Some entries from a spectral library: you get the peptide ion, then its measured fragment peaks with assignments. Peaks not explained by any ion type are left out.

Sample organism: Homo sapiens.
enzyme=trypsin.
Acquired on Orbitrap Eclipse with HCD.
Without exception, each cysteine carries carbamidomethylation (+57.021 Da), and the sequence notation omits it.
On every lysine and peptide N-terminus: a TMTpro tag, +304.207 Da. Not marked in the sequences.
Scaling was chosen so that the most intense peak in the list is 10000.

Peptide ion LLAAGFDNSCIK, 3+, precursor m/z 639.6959
120.0802, int 3208 [immonium F]
177.1014, int 871 [internal GF-CO]
202.0813, int 581 [internal NS]
205.0963, int 416 [internal GF]
230.0763, int 407 [internal DN]
248.0688, int 248 [internal SC]
263.1016, int 522 [internal FD]
299.0974, int 335 [internal DNS-H2O]
305.2133, int 1259 [cleaved tag]
317.1079, int 523 [internal DNS]
320.1230, int 672 [internal GFD]
377.1437, int 236 [internal FDN]
390.3021, int 726 [a1]
391.1600, int 443 [internal AGFD]
418.2969, int 3052 [b1]
451.3183, int 10000 [y1]
531.3807, int 2988 [b2]
564.4019, int 4343 [y2]
602.4175, int 4934 [b3]
673.4540, int 3491 [b4]
724.4317, int 1913 [y3]
730.4753, int 4893 [b5]
811.4636, int 734 [y4]
849.5482, int 614 [a6]
877.5428, int 1302 [b6]
908.4789, int 250 [y5-NH3]
925.5079, int 237 [y5]
992.5693, int 1659 [b7]
1023.5047, int 236 [y6-NH3]
1106.6110, int 648 [b8]
1175.6331, int 262 [b9-H2O]
ID confidence: 0.99

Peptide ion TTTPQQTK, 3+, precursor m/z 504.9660
198.1230, int 839 [internal PQ-CO]
226.1178, int 3911 [internal PQ]
226.1628, int 173 [y1++]
257.1237, int 259 [internal QQ]
267.6814, int 179 [y2-H2O++]
276.6866, int 287 [y2++]
305.2135, int 982 [cleaved tag]
331.7105, int 977 [y3-H2O++]
354.1761, int 961 [internal PQQ]
378.2661, int 232 [a1]
395.7395, int 657 [y4-H2O++]
406.2609, int 1919 [b1]
444.2655, int 323 [y5-H2O++]
444.7580, int 1379 [y5-NH3++]
451.3185, int 5015 [y1]
453.2711, int 624 [y5++]
479.3133, int 324 [a2]
489.2978, int 1936 [b2-H2O]
507.3081, int 3550 [b2]
534.3553, int 386 [y2-H2O]
552.3660, int 5610 [y2]
580.3606, int 2080 [a3]
590.3450, int 4065 [b3-H2O]
608.3553, int 10000 [b3]
662.4130, int 1094 [y3-H2O]
663.3978, int 1648 [y3-NH3]
680.4238, int 2913 [y3]
790.4678, int 193 [y4-H2O]
791.4554, int 1367 [y4-NH3]
805.4706, int 398 [a5]
808.4816, int 313 [y4]
833.4653, int 1112 [b5]
ID confidence: 0.99

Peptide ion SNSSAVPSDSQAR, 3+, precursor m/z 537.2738
157.0965, int 418 [internal PS-CO]
175.1181, int 508 [y1]
185.0912, int 292 [internal PS]
229.1286, int 267 [y2-NH3]
300.1167, int 214 [internal PSD]
305.2134, int 525 [cleaved tag]
380.6812, int 1963 [y7++]
392.2449, int 448 [b1]
461.2449, int 2324 [y4]
506.2875, int 713 [b2]
576.2711, int 1131 [y5]
593.3191, int 610 [b3]
662.3399, int 3018 [b4-H2O]
663.3030, int 2793 [y6]
680.3506, int 2473 [b4]
723.3926, int 1321 [a5]
733.3762, int 706 [b5-H2O]
742.3480, int 522 [y7-H2O]
743.3304, int 384 [y7-NH3]
751.3870, int 5723 [b5]
760.3551, int 10000 [y7]
822.4575, int 245 [a6]
850.4542, int 674 [b6]
859.4210, int 465 [y8]
ID confidence: 0.99